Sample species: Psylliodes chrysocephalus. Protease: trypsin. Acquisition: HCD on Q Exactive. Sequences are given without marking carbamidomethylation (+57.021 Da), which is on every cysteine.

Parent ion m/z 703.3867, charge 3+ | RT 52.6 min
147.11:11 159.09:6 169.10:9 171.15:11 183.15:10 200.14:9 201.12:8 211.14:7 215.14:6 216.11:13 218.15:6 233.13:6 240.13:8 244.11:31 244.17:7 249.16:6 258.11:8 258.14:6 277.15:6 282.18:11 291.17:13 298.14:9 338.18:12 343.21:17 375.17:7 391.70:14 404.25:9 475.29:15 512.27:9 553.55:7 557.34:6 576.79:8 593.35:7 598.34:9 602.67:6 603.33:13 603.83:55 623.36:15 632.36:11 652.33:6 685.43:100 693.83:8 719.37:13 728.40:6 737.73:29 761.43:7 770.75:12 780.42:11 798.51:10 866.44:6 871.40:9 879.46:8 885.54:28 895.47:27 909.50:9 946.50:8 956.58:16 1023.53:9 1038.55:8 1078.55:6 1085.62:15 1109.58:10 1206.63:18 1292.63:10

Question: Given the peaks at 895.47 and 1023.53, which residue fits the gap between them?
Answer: Taking the difference yields 128.06, in agreement with glutamine (Q), residue mass 128.06.

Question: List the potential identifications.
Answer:
  GWEKPSPIQEASIPIALSGK (confidence 0.99)

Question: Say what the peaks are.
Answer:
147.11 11 y1
159.09 6 imm. W
169.10 9 none
171.15 11 none
183.15 10 int. PI-CO
200.14 9 none
201.12 8 int. SI
211.14 7 int. PI
215.14 6 none
216.11 13 a2
218.15 6 none
233.13 6 none
240.13 8 int. EK-H2O
244.11 31 b2
244.17 7 none
249.16 6 none
258.11 8 int. QE
258.14 6 int. EK
277.15 6 none
282.18 11 int. PIA
291.17 13 y3
298.14 9 none
338.18 12 none
343.21 17 y7++
375.17 7 none
391.70 14 b7++
404.25 9 y4
475.29 15 y5
512.27 9 b9++
553.55 7 none
557.34 6 none
576.79 8 b10++
593.35 7 none
598.34 9 y12-H2O++
602.67 6 none
603.33 13 none
603.83 55 none
623.36 15 none
632.36 11 none
652.33 6 int. PSPIQE
685.43 100 y7
693.83 8 none
719.37 13 none
728.40 6 none
737.73 29 none
761.43 7 none
770.75 12 none
780.42 11 none
798.51 10 y8
866.44 6 none
871.40 9 none
879.46 8 none
885.54 28 y9
895.47 27 b8
909.50 9 b17++
946.50 8 none
956.58 16 y10
1023.53 9 b9
1038.55 8 none
1078.55 6 none
1085.62 15 y11
1109.58 10 none
1206.63 18 none
1292.63 10 b12-H2O

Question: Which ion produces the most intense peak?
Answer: The annotation at m/z 685.43 is y7, which stands for the last 7 residues (PIALSGK), charge 1+.

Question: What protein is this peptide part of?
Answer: RNA helicase (PSYICH_LOCUS1688, A0A9P0CEE1), residues 73 to 92.

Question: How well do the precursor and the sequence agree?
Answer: The expected m/z is 703.3844, making the error +3.3 ppm.

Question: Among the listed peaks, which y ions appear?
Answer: y1, y3, y4, y5, y7, y8, y9, y10 and y11.